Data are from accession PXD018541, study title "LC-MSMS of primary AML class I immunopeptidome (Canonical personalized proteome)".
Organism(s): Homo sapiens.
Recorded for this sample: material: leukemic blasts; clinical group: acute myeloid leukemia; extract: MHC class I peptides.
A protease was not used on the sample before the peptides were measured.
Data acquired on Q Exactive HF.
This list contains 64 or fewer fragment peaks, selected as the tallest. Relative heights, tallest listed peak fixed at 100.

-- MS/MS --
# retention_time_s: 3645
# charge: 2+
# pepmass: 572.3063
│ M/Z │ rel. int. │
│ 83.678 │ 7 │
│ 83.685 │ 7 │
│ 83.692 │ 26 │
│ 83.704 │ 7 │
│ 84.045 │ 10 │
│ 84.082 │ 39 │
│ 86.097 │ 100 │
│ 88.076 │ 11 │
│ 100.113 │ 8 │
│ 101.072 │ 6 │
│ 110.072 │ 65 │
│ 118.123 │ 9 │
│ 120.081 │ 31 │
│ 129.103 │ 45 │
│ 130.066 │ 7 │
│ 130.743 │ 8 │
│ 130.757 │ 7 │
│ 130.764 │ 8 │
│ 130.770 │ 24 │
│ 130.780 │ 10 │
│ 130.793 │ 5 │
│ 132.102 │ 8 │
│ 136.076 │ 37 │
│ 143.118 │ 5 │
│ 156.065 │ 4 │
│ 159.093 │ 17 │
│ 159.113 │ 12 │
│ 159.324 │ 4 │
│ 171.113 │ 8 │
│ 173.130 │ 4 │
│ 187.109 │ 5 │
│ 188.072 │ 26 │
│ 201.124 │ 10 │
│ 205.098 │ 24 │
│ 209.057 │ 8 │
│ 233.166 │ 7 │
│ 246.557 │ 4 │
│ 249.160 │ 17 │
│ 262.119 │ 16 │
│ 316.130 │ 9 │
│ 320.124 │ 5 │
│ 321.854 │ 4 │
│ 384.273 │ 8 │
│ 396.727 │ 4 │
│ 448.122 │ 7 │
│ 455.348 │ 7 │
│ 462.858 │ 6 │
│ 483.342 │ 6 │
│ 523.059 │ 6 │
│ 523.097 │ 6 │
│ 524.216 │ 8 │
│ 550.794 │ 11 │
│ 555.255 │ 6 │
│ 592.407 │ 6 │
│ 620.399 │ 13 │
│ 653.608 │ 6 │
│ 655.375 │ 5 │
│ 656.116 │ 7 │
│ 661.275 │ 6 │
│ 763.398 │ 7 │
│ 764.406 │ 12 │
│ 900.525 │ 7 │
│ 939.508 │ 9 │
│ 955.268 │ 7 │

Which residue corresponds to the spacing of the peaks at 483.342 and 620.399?
The residue mass of histidine (H) is 137.059, which matches the gap of 137.057.

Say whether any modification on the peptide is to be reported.
No modification to report.

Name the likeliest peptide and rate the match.
1. RVKVHFDGW | very high

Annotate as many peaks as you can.
84.082 (imm(K-NH3)) | 110.072 (imm(H)) | 120.081 (imm(F)) | 159.093 (imm(W)) | 205.098 (y(1)) | 233.166 (b(4)-H2O++) | 262.119 (y(2)) | 320.124 (internal FDG) | 384.273 (b(3)) | 455.348 (a(4)) | 483.342 (b(4)) | 524.216 (y(4)) | 592.407 (a(5)) | 620.399 (b(5)) | 661.275 (y(5))

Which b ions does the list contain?
b3, b4 and b5.

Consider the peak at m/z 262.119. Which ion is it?
The signal at m/z 262.119 is annotated y(2): the last 2 residues (GW), charge 1+.

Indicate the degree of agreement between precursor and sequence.
A theoretical m/z of 572.3065 puts the error at -0.4 ppm.